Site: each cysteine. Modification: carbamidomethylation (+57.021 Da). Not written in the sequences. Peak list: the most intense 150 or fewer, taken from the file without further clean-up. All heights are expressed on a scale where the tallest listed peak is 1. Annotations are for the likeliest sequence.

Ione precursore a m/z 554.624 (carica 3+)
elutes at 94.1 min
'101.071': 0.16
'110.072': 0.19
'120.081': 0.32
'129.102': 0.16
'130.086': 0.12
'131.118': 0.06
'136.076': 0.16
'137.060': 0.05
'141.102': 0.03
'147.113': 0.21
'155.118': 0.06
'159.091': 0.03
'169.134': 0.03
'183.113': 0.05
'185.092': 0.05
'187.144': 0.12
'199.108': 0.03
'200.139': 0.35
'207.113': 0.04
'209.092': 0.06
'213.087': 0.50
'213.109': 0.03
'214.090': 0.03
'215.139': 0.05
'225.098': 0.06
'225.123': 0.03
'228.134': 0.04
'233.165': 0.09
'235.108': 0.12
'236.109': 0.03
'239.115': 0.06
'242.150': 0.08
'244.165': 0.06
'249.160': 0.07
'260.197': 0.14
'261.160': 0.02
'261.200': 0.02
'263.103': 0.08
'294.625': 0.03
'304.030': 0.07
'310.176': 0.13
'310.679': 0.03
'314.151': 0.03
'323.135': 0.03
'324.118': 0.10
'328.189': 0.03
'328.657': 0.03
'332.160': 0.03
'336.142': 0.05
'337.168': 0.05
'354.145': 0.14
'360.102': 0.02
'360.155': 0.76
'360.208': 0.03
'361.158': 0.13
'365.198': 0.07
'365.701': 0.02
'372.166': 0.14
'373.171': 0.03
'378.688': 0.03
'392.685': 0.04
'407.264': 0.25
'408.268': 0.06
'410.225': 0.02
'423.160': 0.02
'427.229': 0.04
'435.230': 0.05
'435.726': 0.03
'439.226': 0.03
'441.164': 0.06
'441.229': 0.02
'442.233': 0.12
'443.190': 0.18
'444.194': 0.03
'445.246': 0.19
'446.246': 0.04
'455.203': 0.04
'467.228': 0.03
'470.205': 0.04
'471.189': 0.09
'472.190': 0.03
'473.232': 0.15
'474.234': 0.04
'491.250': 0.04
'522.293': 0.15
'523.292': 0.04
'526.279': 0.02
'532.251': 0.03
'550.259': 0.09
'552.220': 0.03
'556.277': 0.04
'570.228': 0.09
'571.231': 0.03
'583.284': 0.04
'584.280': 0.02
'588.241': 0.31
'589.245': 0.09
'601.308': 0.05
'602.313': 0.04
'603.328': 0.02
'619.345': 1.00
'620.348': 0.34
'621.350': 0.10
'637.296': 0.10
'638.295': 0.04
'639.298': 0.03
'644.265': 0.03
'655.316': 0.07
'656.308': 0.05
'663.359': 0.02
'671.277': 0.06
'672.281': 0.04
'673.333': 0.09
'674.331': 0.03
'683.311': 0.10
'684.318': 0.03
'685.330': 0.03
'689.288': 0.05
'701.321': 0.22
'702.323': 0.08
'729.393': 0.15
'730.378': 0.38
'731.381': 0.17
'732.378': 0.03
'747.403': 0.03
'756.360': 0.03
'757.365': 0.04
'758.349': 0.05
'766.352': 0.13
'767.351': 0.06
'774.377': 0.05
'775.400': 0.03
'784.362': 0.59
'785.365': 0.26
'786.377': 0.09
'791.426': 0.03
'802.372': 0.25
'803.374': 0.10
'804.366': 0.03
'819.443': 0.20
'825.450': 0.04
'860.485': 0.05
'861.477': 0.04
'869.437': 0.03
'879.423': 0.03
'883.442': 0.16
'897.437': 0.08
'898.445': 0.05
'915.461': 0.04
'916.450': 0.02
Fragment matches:
ion	m/z
y1	147.113
y2	260.197
y3	407.264
y4	522.293
y5	619.345
y5^2	310.176
y6	747.403
y7	860.485
b2	235.108
b3	372.166
b5	588.241
b5^2	294.625
b6	701.321
b7	802.372
b8	915.461
y1-H2O	129.102
y1-NH3	130.086
y6-H2O	729.393
y6-NH3	730.378
y6-H2O^2	365.198
b4-H2O	455.203
b5-H2O	570.228
b6-H2O	683.311
b7-H2O	784.362
b7-H2O^2	392.685
a2	207.113
a6	673.333
a7	774.377
PD-CO internal	185.092
LT-CO internal	187.144
PD internal	213.087
LT internal	215.139
SH internal	225.098
FI-CO internal	233.165
HT internal	239.115
LQ internal	242.150
FI internal	261.160
DF internal	263.103
PDF internal	360.155
HTDL internal	467.228
immonium Q	101.071
immonium H	110.072
immonium F	120.081
PD internal iso1	214.090
b2 iso1	236.109
y2 iso1	261.200
y5^2 iso1	310.679
PDF internal iso1	361.158
y6-H2O^2 iso1	365.701
b3 iso1	373.171
y3 iso1	408.268
y4 iso1	523.292
b5-H2O iso1	571.231
b5 iso1	589.245
y5 iso1	620.348
y5 iso2	621.350
a6 iso1	674.331
b6-H2O iso1	684.318
b6 iso1	702.323
y6-NH3 iso1	731.381
y6-NH3 iso2	732.378
b7-H2O iso1	785.365
b7 iso1	803.374
Peptide matches: {"FSHTDLTLQPDFIK": 0.99}
Chemical formula: C77H116N18O23; Bond coverage: 11 of 13; Stretches of unproven order: F1-S2, T4-D5

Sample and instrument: In terms of species, the sample is from Helicobacter cinaedi CCUG 18818 = ATCC BAA-847. Conditions of this sample: strain: ATCC BAA-847. Proteins were cut into peptides with trypsin. Source instrument: Q Exactive HF.